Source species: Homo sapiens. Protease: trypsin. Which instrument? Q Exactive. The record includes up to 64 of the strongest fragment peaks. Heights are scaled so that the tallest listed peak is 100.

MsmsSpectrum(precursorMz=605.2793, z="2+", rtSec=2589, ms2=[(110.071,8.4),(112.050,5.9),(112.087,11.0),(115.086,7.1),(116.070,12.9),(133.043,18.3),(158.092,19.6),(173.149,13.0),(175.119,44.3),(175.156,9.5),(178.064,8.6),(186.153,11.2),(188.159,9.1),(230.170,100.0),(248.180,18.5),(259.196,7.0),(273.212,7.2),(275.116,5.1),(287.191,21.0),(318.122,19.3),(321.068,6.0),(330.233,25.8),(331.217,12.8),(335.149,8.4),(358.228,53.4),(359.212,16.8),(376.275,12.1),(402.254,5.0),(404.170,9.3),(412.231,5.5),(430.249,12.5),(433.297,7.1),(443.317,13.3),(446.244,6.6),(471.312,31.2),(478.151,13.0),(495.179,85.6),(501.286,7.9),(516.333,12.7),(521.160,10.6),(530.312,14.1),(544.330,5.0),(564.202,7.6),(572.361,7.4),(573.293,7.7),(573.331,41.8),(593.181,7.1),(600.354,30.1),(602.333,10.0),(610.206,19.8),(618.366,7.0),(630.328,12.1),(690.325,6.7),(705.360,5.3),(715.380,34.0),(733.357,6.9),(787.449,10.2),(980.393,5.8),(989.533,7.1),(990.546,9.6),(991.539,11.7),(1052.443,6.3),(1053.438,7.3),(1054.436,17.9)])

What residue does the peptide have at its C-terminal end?
R, arginine.

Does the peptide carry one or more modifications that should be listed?
Yes, the peptide bears a TMT 6/10/11-plex tag on the N-terminus, deamidation on N5, carbamidomethylation on C6 and carbamidomethylation on C7.

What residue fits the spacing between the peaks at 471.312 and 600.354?
For a gap of 129.042, the match is glutamate (E), with residue mass 129.043.

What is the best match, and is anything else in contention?
[+229.1629]-GAIEN[+0.9840]C[+57.0215]C[+57.0215]R, 99%

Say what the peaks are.
112.087 = imm(R-NH3); 133.043 = imm(C(cam)); 158.092 = y_1-NH3; 175.119 = y_1; 230.170 = tag ion; 259.196 = a_1; 287.191 = b_1; 318.122 = y_2-NH3; 321.068 = internal-C[+57.0215]C[+57.0215]; 330.233 = a_2; 335.149 = y_2; 358.228 = b_2; 443.317 = a_3; 471.312 = b_3; 478.151 = y_3-NH3; 495.179 = y_3; 572.361 = a_4; 593.181 = y_4-NH3; 600.354 = b_4; 610.206 = y_4; 715.380 = b_5

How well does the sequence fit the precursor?
Theoretical m/z = 605.2813, thus error = -3.3 ppm.

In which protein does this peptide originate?
Insulin-like growth factor 2 mRNA-binding protein 1 (IGF2BP1, Q9NZI8), residues 331 to 338.